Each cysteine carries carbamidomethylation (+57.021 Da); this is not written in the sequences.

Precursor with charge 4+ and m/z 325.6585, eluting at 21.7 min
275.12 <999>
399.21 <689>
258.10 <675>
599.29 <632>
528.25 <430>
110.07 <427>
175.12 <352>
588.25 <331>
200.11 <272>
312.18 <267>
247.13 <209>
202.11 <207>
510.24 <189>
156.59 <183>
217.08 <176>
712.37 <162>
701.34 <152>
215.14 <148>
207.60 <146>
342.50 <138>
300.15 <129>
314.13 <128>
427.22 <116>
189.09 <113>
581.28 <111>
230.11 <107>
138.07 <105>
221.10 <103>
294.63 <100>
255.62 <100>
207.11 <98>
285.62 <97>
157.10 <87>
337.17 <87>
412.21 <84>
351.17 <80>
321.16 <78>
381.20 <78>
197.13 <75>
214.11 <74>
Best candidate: HHPSEIAESHR
ID confidence: very strong
Formula: C54H82N20O18
Calculated monoisotopic mass: 1298.6116 Da
Error: -5.1 ppm
Source protein: Histidine ammonia-lyase (HAL, P42357)
Protein's organism: Homo sapiens
Measured neutral mass: 1298.605 Da
Assigned peaks:
175.12: y1
312.18: y2
156.59: y2 2+
399.21: y3
200.11: y3 2+
528.25: y4
599.29: y5
300.15: y5 2+
712.37: y6
342.50: y9 3+
275.12: b2
138.07: b2 2+
230.11: b4 2+
588.25: b5
294.63: b5 2+
701.34: b6
351.17: b6 2+
381.20: y3-H2O
510.24: y4-H2O
255.62: y4-H2O 2+
581.28: y5-H2O
412.21: y7-H2O 2+
221.10: b4-H2O 2+
285.62: b5-H2O 2+
247.13: a2
321.16: precursor-H2O 4+
189.09: int SE-CO
217.08: int SE
314.13: int PSE
427.22: int PSEI
110.07: immonium H

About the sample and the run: This one is from Homo sapiens. Fragmented using HCD.